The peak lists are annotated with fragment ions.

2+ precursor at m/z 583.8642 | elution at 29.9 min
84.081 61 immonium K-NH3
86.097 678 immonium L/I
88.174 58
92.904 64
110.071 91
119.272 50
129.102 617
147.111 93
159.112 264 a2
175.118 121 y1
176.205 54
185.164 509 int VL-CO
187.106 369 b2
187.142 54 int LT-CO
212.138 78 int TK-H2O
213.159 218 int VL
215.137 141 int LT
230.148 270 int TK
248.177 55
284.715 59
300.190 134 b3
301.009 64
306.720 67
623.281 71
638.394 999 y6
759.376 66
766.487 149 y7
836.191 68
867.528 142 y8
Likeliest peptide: SVLTKPGPVLR
P(correct): 0.99
Elemental formula: C53H95N15O14
Calculated mass: 1165.7183 Da
Matched intensity: 74%
Backbone bonds with an ion: 5 of 10
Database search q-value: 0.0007
Protein match: Putative Response Regulator (NITMOv2_3668, A0A0K2GGH4)
Residues: 142-152
Precursor neutral mass: 1165.714 Da
Order not shown by the fragments: S1-V2, P6-L10

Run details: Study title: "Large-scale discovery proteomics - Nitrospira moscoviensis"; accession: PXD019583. Origin (species): Nitrospira moscoviensis. Experimental condition: run type: fraction series; strain: M-1; genome: NZ_CP011801.1; material: cells; medium: NOB mineral salts medium with nitrite; setting: membrane bioreactor, steady state; extract: soluble protein fraction, high pH reversed-phase fractionated; fraction: high pH fraction 6. Proteolysis was carried out with trypsin. Mass spectrometer: Q Exactive.